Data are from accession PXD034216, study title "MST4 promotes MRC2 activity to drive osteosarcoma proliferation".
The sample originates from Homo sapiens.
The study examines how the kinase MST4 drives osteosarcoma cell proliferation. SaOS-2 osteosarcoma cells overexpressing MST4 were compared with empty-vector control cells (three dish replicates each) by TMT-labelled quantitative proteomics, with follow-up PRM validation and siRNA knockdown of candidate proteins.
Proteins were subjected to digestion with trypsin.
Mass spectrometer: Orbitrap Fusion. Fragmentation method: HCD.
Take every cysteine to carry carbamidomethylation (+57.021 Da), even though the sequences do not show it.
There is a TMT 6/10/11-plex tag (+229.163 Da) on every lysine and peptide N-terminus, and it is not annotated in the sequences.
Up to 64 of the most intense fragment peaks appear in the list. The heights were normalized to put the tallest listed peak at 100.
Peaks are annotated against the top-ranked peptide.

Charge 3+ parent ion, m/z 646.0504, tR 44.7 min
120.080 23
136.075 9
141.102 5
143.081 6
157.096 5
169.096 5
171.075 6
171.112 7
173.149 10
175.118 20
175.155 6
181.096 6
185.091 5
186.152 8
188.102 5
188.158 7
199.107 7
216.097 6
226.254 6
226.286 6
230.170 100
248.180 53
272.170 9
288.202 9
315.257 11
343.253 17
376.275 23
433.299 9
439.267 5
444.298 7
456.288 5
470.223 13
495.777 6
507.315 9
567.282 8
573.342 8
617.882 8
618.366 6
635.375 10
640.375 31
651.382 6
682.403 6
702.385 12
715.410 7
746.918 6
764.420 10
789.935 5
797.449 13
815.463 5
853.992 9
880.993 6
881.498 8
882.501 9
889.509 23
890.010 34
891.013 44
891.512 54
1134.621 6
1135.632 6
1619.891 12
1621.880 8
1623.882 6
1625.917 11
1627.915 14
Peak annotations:
m/z 230.17: tag ion
m/z 315.26: a1
m/z 343.25: b1
m/z 376.28: y1
m/z 444.30: b2
m/z 507.32: y2
m/z 573.34: b3
m/z 617.88: y6++
m/z 635.38: y3
m/z 640.38: p-NH3+++
m/z 651.38: b7++
m/z 682.40: y7++
m/z 702.39: b4
m/z 715.41: b8++
m/z 746.92: y8++
m/z 764.42: y4
m/z 797.45: y9++
m/z 815.46: b5
First choice: LTEELKEQMK
Chance of being right: 99%
Elemental formula: C77[13C]12H153N16[15N]3O25S | Precursor mass error: -1.3 ppm | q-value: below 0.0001 | Protein match: Structural maintenance of chromosomes protein 1A (SMC1A, Q14683) | Position in protein: 681-690 | Organism: Homo sapiens | Observed mass: 1935.129 Da